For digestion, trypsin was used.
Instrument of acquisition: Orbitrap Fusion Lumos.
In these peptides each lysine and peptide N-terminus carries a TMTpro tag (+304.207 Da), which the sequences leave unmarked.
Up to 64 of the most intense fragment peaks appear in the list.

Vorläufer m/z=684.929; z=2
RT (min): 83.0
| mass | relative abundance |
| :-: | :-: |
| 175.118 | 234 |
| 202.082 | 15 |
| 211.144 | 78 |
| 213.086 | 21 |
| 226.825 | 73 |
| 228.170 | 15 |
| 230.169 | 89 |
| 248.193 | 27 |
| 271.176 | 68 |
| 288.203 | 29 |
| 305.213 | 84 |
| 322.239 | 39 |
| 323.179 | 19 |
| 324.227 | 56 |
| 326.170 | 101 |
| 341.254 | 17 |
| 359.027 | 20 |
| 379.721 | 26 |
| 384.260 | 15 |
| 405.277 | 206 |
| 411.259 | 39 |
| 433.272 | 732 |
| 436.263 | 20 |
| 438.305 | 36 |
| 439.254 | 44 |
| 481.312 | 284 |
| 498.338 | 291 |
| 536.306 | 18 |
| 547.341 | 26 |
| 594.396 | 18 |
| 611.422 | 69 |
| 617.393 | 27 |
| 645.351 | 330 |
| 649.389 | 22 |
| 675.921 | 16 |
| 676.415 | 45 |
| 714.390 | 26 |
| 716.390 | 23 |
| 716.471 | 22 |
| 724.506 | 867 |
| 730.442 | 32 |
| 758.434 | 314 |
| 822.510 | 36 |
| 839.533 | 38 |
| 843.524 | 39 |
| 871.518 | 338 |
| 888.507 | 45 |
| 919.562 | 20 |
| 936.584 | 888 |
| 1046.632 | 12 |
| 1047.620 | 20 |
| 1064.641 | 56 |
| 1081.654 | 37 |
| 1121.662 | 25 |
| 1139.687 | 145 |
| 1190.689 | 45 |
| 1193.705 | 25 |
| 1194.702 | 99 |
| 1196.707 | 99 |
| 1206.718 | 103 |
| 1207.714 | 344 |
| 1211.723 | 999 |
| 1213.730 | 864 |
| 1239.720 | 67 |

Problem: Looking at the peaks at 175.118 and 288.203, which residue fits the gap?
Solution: The spacing comes out at 113.085. That corresponds to leucine or isoleucine (L/I), residue mass 113.084.

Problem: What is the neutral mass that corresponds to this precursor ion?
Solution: M = (m/z − 1.00728) × 2 = 1367.843 Da.

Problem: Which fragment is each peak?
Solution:
- y1 +R, 175.118
- y2 +L, 288.203
- y4 +PL, 498.338
- y5 +I, 611.422
- y6 +L, 724.506
- y7 +D, 839.533
- y8 +P, 936.584
- b1 +Q, 433.272
- b3 +PD, 645.351
- b4 +L, 758.434
- b5 +I, 871.518
- b7 +PL, 1081.654
- y2-NH3, 271.176
- y3-NH3, 384.260
- y4-NH3, 481.312
- y5-NH3, 594.396
- y7-NH3, 822.510
- y8-NH3, 919.562
- a1, 405.277
- a4, 730.442
- a5, 843.524
- prec-H2O 2+, 675.921
- prec-NH3 2+, 676.415
- int(IP), 211.144
- int(PD), 213.086
- int(LIP), 324.227
- int(PDL), 326.170
- int(PDLI), 439.254
- int(PDLIP), 536.306
- int(PDLIPL), 649.389
- cleaved tag, 305.213

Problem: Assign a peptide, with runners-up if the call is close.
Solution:
- QPDLIPLLR - 99%

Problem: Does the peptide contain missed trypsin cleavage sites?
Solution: There are none.

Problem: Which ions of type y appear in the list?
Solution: y1, y2, y4, y5, y6, y7 and y8.